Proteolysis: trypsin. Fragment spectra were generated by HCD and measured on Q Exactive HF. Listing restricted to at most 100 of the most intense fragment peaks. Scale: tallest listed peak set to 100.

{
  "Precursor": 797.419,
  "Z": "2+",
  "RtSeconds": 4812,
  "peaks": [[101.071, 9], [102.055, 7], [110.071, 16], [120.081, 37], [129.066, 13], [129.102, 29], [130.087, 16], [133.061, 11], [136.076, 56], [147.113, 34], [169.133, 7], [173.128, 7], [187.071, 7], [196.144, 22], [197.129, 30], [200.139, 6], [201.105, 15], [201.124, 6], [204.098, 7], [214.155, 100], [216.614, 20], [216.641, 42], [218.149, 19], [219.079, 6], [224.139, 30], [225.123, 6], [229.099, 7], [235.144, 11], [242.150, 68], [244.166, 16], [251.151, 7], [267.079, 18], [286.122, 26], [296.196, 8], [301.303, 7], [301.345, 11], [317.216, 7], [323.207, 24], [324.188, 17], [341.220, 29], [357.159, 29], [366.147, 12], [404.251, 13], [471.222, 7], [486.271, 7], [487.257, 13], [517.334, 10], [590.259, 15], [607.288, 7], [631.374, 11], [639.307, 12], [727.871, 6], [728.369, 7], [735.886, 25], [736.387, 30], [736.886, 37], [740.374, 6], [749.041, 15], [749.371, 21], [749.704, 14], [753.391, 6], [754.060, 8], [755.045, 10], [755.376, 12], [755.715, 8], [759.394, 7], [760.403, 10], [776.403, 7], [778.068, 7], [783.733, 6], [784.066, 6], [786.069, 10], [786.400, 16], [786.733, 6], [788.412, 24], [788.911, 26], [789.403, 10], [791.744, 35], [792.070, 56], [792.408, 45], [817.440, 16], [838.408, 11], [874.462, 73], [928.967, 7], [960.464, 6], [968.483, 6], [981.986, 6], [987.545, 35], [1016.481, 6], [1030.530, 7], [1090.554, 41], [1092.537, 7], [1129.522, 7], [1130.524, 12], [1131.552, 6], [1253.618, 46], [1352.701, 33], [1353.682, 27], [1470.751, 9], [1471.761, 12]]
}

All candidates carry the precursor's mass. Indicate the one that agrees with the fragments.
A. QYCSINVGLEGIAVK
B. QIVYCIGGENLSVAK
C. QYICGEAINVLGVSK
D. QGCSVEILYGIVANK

Option B: QIVYCIGGENLSVAK.

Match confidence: confident, 99%
Peak labels: 214.16: a2, 874.46: y9, 242.15: b2, 136.08: immonium Y, 1253.62: y12, 1090.55: y11, 987.55: y10, 147.11: y1, 1352.70: y13, 224.14: b2-H2O, 129.10: y1-H2O, 341.22: b3, 788.91: precursor-NH3 2+, 788.41: precursor-H2O 2+, 323.21: b3-H2O, 218.15: y2, 267.08: internal YC, 324.19: b3-NH3, 130.09: y1-NH3, 817.44: y8, 590.26: b5-NH3, 404.25: y4, 487.26: b4-NH3, 366.15: internal VYC, 631.37: y6, 517.33: y5, 101.07: a1, 486.27: b4-H2O, 187.07: internal GE, 607.29: b5, 759.39: b7-H2O, 317.22: y3, 102.06: immonium E, 201.12: y2-NH3, 225.12: b2-NH3, 200.14: y2-H2O